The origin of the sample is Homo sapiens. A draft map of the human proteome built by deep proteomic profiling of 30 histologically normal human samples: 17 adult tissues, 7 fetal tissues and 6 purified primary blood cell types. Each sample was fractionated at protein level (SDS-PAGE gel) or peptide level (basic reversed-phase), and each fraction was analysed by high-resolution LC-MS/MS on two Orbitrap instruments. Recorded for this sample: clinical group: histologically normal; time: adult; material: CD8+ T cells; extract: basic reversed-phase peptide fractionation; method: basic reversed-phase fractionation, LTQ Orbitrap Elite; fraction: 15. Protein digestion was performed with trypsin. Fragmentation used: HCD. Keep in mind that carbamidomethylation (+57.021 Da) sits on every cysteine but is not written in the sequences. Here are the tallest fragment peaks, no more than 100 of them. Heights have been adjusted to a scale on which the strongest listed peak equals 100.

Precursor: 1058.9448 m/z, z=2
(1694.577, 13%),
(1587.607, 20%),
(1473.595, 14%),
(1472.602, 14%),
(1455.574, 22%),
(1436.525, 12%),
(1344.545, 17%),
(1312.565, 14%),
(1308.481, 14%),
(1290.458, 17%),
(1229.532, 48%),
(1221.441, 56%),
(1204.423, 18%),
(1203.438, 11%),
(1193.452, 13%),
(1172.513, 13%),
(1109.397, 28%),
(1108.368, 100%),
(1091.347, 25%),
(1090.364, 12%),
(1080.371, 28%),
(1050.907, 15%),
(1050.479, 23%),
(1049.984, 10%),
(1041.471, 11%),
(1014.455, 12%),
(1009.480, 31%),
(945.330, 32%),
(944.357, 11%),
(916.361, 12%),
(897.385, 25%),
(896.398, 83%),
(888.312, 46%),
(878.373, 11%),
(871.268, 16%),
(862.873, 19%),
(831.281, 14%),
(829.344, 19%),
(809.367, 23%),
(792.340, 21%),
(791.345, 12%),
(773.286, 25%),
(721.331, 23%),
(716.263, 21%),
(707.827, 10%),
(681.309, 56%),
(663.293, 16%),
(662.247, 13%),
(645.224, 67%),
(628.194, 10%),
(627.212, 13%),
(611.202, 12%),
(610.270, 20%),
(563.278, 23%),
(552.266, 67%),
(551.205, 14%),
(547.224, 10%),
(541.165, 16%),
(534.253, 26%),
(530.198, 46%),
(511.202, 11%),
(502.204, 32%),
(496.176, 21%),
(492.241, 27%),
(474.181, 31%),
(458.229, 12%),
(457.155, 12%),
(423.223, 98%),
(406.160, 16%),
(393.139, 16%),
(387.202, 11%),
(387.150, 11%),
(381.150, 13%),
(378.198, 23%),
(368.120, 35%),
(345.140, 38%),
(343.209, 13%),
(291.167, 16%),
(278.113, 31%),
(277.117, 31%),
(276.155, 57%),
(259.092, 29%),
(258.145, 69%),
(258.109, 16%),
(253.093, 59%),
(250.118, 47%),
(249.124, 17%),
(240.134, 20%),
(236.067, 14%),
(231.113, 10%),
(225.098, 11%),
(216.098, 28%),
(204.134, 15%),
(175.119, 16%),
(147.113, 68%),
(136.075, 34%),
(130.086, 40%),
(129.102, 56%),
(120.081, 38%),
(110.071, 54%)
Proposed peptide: NYDHDQDGYISQEEFEK - near certain, 99%
Formula: C91H125N23O36 | Calculated mass: 2115.8658 Da | Intensity explained: 61% | Bond coverage: 15 of 16 | Species: Homo sapiens | Stretches of unproven order: N1-Y2
Fragment matches: 110.071 -> imm. H, 120.081 -> imm. F, 129.102 -> y(1)-H2O, 130.086 -> y(1)-NH3, 136.075 -> imm. Y, 147.113 -> y(1), 216.098 -> int. SQ, 225.098 -> int. DH-CO, 249.124 -> int. EF-CO, 250.118 -> a(2), 253.093 -> int. DH, 258.109 -> int. QE, 258.145 -> y(2)-H2O, 259.092 -> int. EE, 276.155 -> y(2), 277.117 -> int. EF, 278.113 -> b(2), 345.140 -> int. SQE, 368.120 -> int. DHD, 381.150 -> int. HDQ, 387.150 -> int. QEE, 393.139 -> b(3), 406.160 -> int. EEF, 423.223 -> y(3), 474.181 -> int. SQEE, 492.241 -> int. YISQ, 496.176 -> int. DHDQ, 502.204 -> a(4), 530.198 -> b(4), 534.253 -> y(4)-H2O, 552.266 -> y(4), 627.212 -> b(5)-H2O, 628.194 -> b(5)-NH3, 645.224 -> b(5), 663.293 -> y(5)-H2O, 681.309 -> y(5), 773.286 -> b(6), 792.340 -> y(6)-NH3, 809.367 -> y(6), 862.873 -> y(14)²⁺, 888.312 -> b(7), 896.398 -> y(7), 945.330 -> b(8), 1009.480 -> y(8)